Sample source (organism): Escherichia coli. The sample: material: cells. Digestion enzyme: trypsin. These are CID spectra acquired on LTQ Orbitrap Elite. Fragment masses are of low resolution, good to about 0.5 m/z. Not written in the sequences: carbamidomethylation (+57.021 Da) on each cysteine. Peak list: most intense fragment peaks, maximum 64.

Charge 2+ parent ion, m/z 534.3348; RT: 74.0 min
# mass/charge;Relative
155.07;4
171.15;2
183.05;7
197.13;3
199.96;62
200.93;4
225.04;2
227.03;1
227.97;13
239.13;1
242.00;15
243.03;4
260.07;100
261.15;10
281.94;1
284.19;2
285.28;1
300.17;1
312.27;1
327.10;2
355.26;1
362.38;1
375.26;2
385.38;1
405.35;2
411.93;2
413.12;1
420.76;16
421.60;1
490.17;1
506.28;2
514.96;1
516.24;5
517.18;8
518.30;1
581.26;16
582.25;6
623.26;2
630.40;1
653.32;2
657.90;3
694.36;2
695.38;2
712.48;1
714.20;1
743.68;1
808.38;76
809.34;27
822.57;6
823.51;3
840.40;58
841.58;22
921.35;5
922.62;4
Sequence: NIPLRVDLK, confident, 99%
Formula: C48H86N14O13
Intensity explained: 76%
Bonds covered: 3 of 8
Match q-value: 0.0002
Organism: Escherichia coli
Neutral mass: 1066.655 Da
Order not shown by the fragments: N1-I2, P3-D7
Annotation:
a2	199.96
b2	227.97
y2-H2O	242.00
y2	260.07
y7^2	420.76
b7	808.38
b7+i	809.34
y7	840.40
y7+i	841.58
b8	921.35